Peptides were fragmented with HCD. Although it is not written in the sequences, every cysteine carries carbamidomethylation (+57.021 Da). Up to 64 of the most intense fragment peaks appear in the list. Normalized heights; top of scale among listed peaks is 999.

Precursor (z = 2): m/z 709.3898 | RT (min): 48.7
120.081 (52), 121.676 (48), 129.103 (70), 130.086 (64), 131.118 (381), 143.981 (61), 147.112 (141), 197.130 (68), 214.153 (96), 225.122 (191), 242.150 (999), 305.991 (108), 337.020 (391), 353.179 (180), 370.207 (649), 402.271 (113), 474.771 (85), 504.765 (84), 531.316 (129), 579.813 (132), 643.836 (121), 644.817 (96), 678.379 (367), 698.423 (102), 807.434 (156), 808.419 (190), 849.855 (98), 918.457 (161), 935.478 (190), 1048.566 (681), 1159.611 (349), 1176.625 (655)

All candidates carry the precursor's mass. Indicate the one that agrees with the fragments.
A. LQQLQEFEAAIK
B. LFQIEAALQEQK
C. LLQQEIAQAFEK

Answer A: LQQLQEFEAAIK.

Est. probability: 99%
Interpreted peaks: {"immonium F": 120.081, "y1-H2O": 129.103, "y1-NH3": 130.086, "y1": 147.112, "a2": 214.153, "b2-NH3": 225.122, "b2": 242.150, "b3-NH3": 353.179, "b3": 370.207, "y4": 402.271, "y5": 531.316, "y10-H2O^2+": 579.813, "y11-H2O^2+": 643.836, "y6": 678.379, "y7": 807.434, "y8-NH3": 918.457, "y8": 935.478, "y9": 1048.566, "y10-NH3": 1159.611, "y10": 1176.625}